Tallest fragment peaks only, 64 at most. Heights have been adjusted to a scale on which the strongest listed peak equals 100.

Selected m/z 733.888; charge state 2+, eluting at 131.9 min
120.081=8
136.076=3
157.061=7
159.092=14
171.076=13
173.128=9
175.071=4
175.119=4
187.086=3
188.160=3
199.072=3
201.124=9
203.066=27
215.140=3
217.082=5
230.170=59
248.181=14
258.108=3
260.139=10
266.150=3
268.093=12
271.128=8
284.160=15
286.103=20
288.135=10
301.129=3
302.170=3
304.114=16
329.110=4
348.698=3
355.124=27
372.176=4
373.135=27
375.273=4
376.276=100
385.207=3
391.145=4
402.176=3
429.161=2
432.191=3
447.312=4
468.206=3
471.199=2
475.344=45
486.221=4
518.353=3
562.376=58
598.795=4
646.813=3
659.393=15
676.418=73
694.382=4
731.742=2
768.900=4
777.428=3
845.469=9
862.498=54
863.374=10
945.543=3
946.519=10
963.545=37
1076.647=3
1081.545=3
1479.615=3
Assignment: SDTSLTWNSVK[TMT6plex]
Est. probability: 99%
Next best: none
Elemental formula: C61[13C]4H104N15[15N]O22; Monoisotopic mass: 1465.7616 Da; Bond coverage: 9 of 10; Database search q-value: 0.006; Protein match: Lactotransferrin (LTF, P02788); Location: 463-473
Ion assignments: 159.092 -> Imm-W; 173.128 -> internal SL-CO; 175.071 -> a2+; 199.072 -> internal DT-H2O; 201.124 -> internal SL; 203.066 -> b2+; 215.140 -> internal LT; 217.082 -> internal DT; 230.170 -> intact tag; 260.139 -> internal TW-CO; 284.160 -> internal TSL-H2O; 286.103 -> b3-H2O+; 288.135 -> internal TW; 301.129 -> internal WN; 302.170 -> internal TSL; 304.114 -> b3+; 373.135 -> b4-H2O+; 376.276 -> y1+; 391.145 -> b4+; 402.176 -> internal TWN; 475.344 -> y2+; 486.221 -> b5-H2O+; 562.376 -> y3+; 659.393 -> y4-NH3+; 676.418 -> y4+; 845.469 -> y5-NH3+; 862.498 -> y5+; 945.543 -> y6-H2O+; 946.519 -> y6-NH3+; 963.545 -> y6+

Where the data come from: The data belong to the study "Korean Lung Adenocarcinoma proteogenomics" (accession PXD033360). Sample organism: Homo sapiens. Recorded for this sample: material: lung tissue; clinical group: never-smoker lung adenocarcinoma without EGFR or ALK alteration; extract: tryptic peptides, high-pH reversed-phase fraction, global proteome; fraction: 8. Protease for the digest: trypsin. Fragment spectra were generated by HCD and measured on Q Exactive.